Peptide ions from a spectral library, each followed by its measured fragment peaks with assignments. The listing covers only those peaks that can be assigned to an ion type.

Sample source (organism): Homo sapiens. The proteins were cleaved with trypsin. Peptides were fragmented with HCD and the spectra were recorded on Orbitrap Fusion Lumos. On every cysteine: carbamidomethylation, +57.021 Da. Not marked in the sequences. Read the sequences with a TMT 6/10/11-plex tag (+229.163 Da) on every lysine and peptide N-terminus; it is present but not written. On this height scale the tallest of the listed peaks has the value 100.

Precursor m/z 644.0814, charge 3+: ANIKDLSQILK
230.17 ... 100 "cleaved tag"
301.21 ... 10 "b1"
376.28 ... 59 "y1"
415.25 ... 9 "b2"
443.30 ... 7 "b4²⁺"
489.36 ... 35 "y2"
500.82 ... 75 "b5²⁺"
528.33 ... 6 "b3"
557.36 ... 17 "b6²⁺"
600.88 ... 18 "b7²⁺"
602.45 ... 17 "y3"
638.08 ... 8 "precursor-H2O³⁺"
638.41 ... 26 "precursor-NH3³⁺"
664.90 ... 31 "b8²⁺"
701.96 ... 8 "y8²⁺"
721.45 ... 23 "b9²⁺"
730.50 ... 9 "y4"
777.99 ... 12 "b10²⁺"
815.52 ... 17 "y10²⁺"
817.54 ... 18 "y5"
930.62 ... 28 "y6"
1000.61 ... 8 "b5"
Posterior probability: 0.99

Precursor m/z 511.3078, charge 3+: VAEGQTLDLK
186.09 ... 5 "GQ internal"
187.14 ... 12 "TL-CO internal"
197.13 ... 2 "TL-H2O internal"
201.12 ... 6 "LD-CO internal"
215.14 ... 4 "TL internal"
229.12 ... 2 "LD internal"
230.17 ... 30 "cleaved tag"
301.24 ... 5 "a1"
329.24 ... 15 "b1"
330.17 ... 3 "TLD internal"
359.25 ... 2 "y1-NH3"
376.28 ... 73 "y1"
400.28 ... 30 "b2"
489.36 ... 65 "y2"
501.32 ... 7 "a3"
529.32 ... 49 "b3"
558.35 ... 3 "a4"
568.33 ... 5 "b4-H2O"
586.34 ... 34 "b4"
604.39 ... 100 "y3"
686.40 ... 14 "a5"
696.39 ... 2 "b5-H2O"
714.40 ... 48 "b5"
717.47 ... 19 "y4"
787.45 ... 6 "a6"
797.43 ... 28 "b6-H2O"
815.44 ... 26 "b6"
818.52 ... 7 "y5"
1043.55 ... 7 "b8"
Posterior probability: 0.99

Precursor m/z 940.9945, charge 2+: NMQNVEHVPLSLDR
110.07 ... 13 "imm H"
175.12 ... 70 "y1"
183.15 ... 7 "PL-CO internal"
211.14 ... 4 "PL internal"
230.17 ... 37 "cleaved tag"
237.13 ... 4 "HV internal"
273.12 ... 5 "y2-NH3"
280.17 ... 5 "PLS-H2O internal"
290.15 ... 4 "y2"
298.18 ... 10 "PLS internal"
316.22 ... 9 "a1"
344.21 ... 42 "b1"
411.26 ... 7 "PLSL internal"
447.26 ... 16 "a2"
473.24 ... 5 "y4-NH3"
475.25 ... 24 "b2"
490.26 ... 9 "y4"
526.29 ... 15 "PLSLD internal"
541.77 ... 32 "b7²⁺"
575.32 ... 9 "a3"
591.30 ... 8 "b8²⁺"
603.31 ... 28 "b3"
682.39 ... 7 "y6-H2O"
683.37 ... 16 "y6-NH3"
689.36 ... 8 "a4"
700.40 ... 100 "y6"
717.35 ... 51 "b4"
788.43 ... 17 "a5"
799.47 ... 20 "y7"
816.42 ... 37 "b5"
917.48 ... 12 "a6"
918.51 ... 6 "y8-H2O"
928.43 ... 4 "b6-NH3"
932.00 ... 19 "precursor-H2O²⁺"
932.48 ... 64 "precursor-NH3²⁺"
936.53 ... 42 "y8"
945.46 ... 80 "b6"
1054.53 ... 27 "a7"
1082.52 ... 90 "b7"
1153.60 ... 13 "a8"
1181.59 ... 53 "b8"
1261.66 ... 7 "y11-NH3"
1278.68 ... 24 "y11"
1406.74 ... 16 "y12"
1537.78 ... 13 "y13"
1706.87 ... 8 "b13"
Posterior probability: 0.99

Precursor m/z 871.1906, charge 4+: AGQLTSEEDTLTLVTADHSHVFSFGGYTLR
110.07 ... 26 "imm H"
120.08 ... 31 "imm F"
136.08 ... 30 "imm Y"
171.08 ... 18 "TS-H2O internal"
175.12 ... 45 "y1"
187.14 ... 31 "LT-CO internal"
189.09 ... 12 "TS internal"
199.07 ... 13 "SE-H2O internal"
201.12 ... 11 "VT internal"
215.14 ... 11 "LT internal"
217.08 ... 19 "SE internal"
230.17 ... 33 "cleaved tag"
259.09 ... 10 "EE internal"
328.11 ... 13 "SEE-H2O internal"
346.13 ... 15 "SEE internal"
486.29 ... 65 "b3"
599.37 ... 63 "b4"
609.33 ... 12 "y5"
666.36 ... 24 "y6"
682.41 ... 12 "b5-H2O"
700.42 ... 82 "b5"
745.37 ... 14 "y13-H2O²⁺"
754.37 ... 26 "y13²⁺"
769.44 ... 24 "b6-H2O"
787.45 ... 33 "b6"
813.43 ... 16 "y7"
847.41 ... 22 "y15²⁺"
888.93 ... 15 "y16-H2O²⁺"
897.93 ... 60 "y16²⁺"
900.46 ... 48 "y8"
916.49 ... 60 "b7"
947.47 ... 50 "y17²⁺"
1004.00 ... 38 "y18²⁺"
1045.53 ... 46 "b8"
1047.52 ... 100 "y9"
1054.53 ... 73 "y19²⁺"
1111.07 ... 19 "y20²⁺"
1146.60 ... 37 "y10"
1160.56 ... 38 "b9"
1161.60 ... 17 "y21²⁺"
1219.10 ... 17 "y22²⁺"
1243.60 ... 26 "b10-H2O"
1261.60 ... 26 "b10"
1283.65 ... 53 "y11"
1370.69 ... 33 "y12"
1507.75 ... 15 "y13"
Posterior probability: 0.99